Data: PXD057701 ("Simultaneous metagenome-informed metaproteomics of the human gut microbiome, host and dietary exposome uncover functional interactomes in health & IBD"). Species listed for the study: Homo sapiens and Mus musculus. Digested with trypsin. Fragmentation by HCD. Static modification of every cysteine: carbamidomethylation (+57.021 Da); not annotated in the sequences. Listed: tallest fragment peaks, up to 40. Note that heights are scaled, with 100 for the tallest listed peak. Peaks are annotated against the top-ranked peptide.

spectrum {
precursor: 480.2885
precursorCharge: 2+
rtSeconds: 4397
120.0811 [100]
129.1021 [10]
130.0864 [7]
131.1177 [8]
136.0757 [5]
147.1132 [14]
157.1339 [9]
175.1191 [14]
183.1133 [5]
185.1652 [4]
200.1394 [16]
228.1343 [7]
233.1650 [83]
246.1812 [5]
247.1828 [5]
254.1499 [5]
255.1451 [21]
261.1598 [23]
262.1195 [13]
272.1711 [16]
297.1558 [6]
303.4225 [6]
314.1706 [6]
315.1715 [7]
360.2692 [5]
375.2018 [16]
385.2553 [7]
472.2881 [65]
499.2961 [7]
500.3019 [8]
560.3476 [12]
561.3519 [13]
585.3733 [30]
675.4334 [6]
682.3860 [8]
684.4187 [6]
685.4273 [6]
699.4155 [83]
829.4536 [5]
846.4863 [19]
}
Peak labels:
* 120.0811 = Imm-F
* 175.1191 = y1
* 228.1343 = y4-NH3++
* 233.1650 = a2
* 255.1451 = y2-NH3
* 261.1598 = b2
* 262.1195 = FN internal
* 272.1711 = y2
* 375.2018 = b3
* 385.2553 = y3
* 472.2881 = y4
* 585.3733 = y5
* 682.3860 = y6-NH3
* 699.4155 = y6
* 829.4536 = y7-NH3
* 846.4863 = y7
Candidates, best first: {"IFNISIPR": "50%", "LFNISIPR": "50%"}
Leucine and isoleucine cannot be told apart here.